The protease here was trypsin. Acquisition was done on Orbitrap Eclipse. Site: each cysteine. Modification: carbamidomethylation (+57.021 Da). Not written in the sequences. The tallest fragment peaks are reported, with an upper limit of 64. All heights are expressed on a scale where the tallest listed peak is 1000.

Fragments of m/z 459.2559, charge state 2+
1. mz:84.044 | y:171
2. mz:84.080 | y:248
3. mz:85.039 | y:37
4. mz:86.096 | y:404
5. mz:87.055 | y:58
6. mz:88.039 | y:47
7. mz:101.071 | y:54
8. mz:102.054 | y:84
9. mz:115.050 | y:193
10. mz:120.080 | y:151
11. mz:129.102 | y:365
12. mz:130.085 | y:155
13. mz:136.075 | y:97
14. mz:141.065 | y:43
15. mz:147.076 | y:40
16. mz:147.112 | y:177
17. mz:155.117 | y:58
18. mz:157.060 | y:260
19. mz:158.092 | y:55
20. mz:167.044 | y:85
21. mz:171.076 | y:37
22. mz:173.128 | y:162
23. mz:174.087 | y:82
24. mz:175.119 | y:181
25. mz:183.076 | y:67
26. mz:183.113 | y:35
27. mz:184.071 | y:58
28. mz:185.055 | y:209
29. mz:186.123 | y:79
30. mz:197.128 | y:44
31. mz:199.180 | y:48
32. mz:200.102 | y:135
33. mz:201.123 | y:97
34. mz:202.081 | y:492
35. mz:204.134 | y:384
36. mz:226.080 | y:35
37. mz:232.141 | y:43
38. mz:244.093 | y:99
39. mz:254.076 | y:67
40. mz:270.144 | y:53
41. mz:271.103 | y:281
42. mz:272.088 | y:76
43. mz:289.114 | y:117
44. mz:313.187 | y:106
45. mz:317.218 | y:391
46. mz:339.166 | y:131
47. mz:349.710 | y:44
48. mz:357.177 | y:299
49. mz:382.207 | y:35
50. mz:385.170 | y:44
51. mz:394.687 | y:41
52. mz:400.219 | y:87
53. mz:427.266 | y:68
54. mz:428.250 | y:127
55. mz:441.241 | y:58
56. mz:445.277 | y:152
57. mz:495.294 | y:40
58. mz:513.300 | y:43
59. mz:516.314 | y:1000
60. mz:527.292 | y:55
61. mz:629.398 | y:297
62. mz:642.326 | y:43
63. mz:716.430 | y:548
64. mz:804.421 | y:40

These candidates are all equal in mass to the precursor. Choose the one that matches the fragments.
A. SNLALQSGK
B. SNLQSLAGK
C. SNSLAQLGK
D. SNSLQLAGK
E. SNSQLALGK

C fits best. Matches (b and y ions) = 4 for A, 4 for B, 9 for C, 7 for D and 7 for E.

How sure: near certain
Assignments: 147.112 [y1]; 204.134 [y2]; 317.218 [y3]; 445.277 [y4]; 516.314 [y5]; 629.398 [y6]; 716.430 [y7]; 202.081 [b2]; 289.114 [b3]; 129.102 [y1-H2O]; 130.085 [y1-NH3]; 186.123 [y2-H2O]; 427.266 [y4-H2O]; 428.250 [y4-NH3]; 349.710 [y7-H2O 2+]; 184.071 [b2-H2O]; 185.055 [b2-NH3]; 271.103 [b3-H2O]; 272.088 [b3-NH3]; 385.170 [b4-NH3]; 174.087 [a2]; 173.128 [int. SL-CO]; 183.113 [int. SL-H2O]; 200.102 [int. AQ]; 201.123 [int. SL]; 313.187 [int. LAQ]; 400.219 [int. SLAQ]; 84.044 [immonium Q-NH3]; 84.080 [immonium K-NH3]; 86.096 [immonium L/I]; 87.055 [immonium N]; 101.071 [immonium Q]